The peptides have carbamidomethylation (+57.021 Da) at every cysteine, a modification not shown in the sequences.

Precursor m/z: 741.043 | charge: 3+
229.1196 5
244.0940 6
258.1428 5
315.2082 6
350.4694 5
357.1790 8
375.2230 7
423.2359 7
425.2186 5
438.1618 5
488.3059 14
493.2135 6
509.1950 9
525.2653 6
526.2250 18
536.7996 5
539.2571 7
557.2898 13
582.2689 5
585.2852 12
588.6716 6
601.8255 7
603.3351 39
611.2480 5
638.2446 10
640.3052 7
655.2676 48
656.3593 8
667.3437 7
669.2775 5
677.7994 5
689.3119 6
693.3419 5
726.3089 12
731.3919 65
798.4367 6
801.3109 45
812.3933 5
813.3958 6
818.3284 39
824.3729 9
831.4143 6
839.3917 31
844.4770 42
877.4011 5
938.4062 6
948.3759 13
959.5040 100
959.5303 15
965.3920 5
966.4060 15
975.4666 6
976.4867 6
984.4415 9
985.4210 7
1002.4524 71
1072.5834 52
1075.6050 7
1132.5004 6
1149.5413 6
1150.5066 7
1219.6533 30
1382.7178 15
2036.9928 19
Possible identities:
1. LAPNENAEYFIDLQDLVEK [high]
Modifications: none
Elemental formula: C100H153N23O34
Theoretical neutral mass: 2220.0950 Da
Backbone bonds with an ion: 11 of 18
Observed mass: 2220.107 Da
Ion assignments:
229.1196 5 int. ID
244.0940 6 int. NE
258.1428 5 y2-H2O
315.2082 6 unknown
350.4694 5 unknown
357.1790 8 int. DLQ
375.2230 7 y3
423.2359 7 unknown
425.2186 5 unknown
438.1618 5 unknown
488.3059 14 y4
493.2135 6 unknown
509.1950 9 unknown
525.2653 6 b5
526.2250 18 int. PNENA
536.7996 5 y9^2
539.2571 7 unknown
557.2898 13 unknown
582.2689 5 unknown
585.2852 12 unknown
588.6716 6 unknown
601.8255 7 y10-NH3^2
603.3351 39 y5
611.2480 5 unknown
638.2446 10 unknown
640.3052 7 unknown
655.2676 48 int. PNENAE
656.3593 8 unknown
667.3437 7 unknown
669.2775 5 unknown
677.7994 5 unknown
689.3119 6 unknown
693.3419 5 unknown
726.3089 12 unknown
731.3919 65 y6
798.4367 6 unknown
801.3109 45 unknown
812.3933 5 unknown
813.3958 6 unknown
818.3284 39 unknown
824.3729 9 unknown
831.4143 6 unknown
839.3917 31 b8
844.4770 42 y7
877.4011 5 unknown
938.4062 6 unknown
948.3759 13 unknown
959.5040 100 y8
959.5303 15 unknown
965.3920 5 unknown
966.4060 15 unknown
975.4666 6 unknown
976.4867 6 unknown
984.4415 9 b9-H2O
985.4210 7 b9-NH3
1002.4524 71 b9
1072.5834 52 y9
1075.6050 7 unknown
1132.5004 6 b10-NH3
1149.5413 6 unknown
1150.5066 7 unknown
1219.6533 30 y10
1382.7178 15 y11
2036.9928 19 y17

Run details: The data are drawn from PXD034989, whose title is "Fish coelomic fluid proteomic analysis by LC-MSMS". Protein cleavage by trypsin. Instrument used: timsTOF Pro.